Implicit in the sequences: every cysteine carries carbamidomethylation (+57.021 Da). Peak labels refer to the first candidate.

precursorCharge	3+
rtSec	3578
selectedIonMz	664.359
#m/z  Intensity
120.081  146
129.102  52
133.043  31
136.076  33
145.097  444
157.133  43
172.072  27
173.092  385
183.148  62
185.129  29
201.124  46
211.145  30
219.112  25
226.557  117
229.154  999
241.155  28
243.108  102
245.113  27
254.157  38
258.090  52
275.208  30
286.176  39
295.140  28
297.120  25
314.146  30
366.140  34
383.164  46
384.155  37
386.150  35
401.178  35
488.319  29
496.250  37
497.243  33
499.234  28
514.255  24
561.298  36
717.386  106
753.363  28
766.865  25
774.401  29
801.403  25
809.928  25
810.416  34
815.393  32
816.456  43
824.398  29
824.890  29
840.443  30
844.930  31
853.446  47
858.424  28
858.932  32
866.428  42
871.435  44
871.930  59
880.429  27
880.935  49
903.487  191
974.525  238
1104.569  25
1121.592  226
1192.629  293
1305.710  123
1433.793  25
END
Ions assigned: 275.208: y_2 +KK, 488.319: y_4 +NV, 717.386: y_6 +ND, 816.456: y_7 +V, 903.487: y_8 +S, 974.525: y_9 +A, 1121.592: y_10 +F, 561.298: y_10++, 1192.629: y_11 +A, 1305.710: y_12 +I, 809.928: y_16++, 853.446: y_17++ +S, 173.092: b_2 +TA, 286.176: b_3 +L, 129.102: y_1-H2O, 1104.569: y_10-NH3, 844.930: y_17-NH3++, 145.097: a_2, 157.133: internal AL-CO, 172.072: internal NG, 185.129: internal AL, 201.124: internal LS, 219.112: internal AF, 243.108: internal ANG, 314.146: internal ANGA, 120.081: immonium F
First choice: TALSANGAIAFASVNDNVKK
How sure: 99%
Matched intensity: 54% | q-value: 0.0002 | Source protein: Anti-sigma factor antagonist (CBS1_02450, A0ABX5QQH5) | Location: 67-86 | Precursor neutral mass: 1990.055 Da

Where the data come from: Sample from Fervidobacterium changbaicum. Conditions of this sample: strain: CBS-1; genome: CP026721. Digest: trypsin. Data acquired on Orbitrap Exploris 480.